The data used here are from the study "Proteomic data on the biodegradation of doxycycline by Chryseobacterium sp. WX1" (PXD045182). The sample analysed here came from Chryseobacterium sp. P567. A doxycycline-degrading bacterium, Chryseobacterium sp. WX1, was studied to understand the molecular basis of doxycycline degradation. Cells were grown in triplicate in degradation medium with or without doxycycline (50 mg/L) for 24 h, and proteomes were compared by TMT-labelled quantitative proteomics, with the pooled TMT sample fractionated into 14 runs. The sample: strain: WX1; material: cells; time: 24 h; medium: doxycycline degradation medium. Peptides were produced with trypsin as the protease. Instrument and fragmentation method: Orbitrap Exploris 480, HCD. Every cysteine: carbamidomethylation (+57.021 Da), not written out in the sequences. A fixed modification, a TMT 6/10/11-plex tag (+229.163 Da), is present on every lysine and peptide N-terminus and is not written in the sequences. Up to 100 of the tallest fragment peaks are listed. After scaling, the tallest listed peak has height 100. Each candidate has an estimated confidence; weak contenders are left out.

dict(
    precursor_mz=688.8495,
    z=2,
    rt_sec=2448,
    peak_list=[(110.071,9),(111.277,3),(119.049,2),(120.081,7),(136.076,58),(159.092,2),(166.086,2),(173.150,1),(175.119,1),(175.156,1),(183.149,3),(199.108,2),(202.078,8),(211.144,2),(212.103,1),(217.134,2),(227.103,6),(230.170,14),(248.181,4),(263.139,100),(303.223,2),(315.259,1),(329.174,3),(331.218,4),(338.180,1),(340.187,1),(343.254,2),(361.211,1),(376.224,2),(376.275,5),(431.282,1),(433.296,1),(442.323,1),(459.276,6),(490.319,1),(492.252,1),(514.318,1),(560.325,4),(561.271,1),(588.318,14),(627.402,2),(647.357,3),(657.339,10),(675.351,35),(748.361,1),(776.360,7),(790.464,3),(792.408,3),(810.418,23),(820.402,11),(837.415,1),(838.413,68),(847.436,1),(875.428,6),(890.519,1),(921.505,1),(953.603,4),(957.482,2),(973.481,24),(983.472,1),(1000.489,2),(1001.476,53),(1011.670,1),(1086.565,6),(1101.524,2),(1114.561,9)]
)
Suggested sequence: TQESYYLPF, 99%
Mods: only the fixed ones
Chemical formula: C63[13C]4H94N11[15N]O19
Error: -1.3 ppm
Intensity explained: 82%
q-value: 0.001
Source protein: Proline-specific endopeptidase (EU348_17750, A0A411DRD6)
Position in protein: 346-354
Residues whose order the peaks leave open: none
What each peak is:
* 166.086 = y1
* 263.139 = y2
* 376.224 = y3
* 331.218 = b1
* 459.276 = b2
* 588.318 = b3
* 675.351 = b4
* 838.413 = b5
* 1001.476 = b6
* 1114.561 = b7
* 657.339 = b4-H2O
* 820.402 = b5-H2O
* 983.472 = b6-H2O
* 303.223 = a1
* 431.282 = a2
* 560.325 = a3
* 647.357 = a4
* 810.418 = a5
* 973.481 = a6
* 1086.565 = a7
* 183.149 = internal-LP-CO
* 211.144 = internal-LP
* 120.081 = Imm-F
* 136.076 = Imm-Y
* 230.170 = intact tag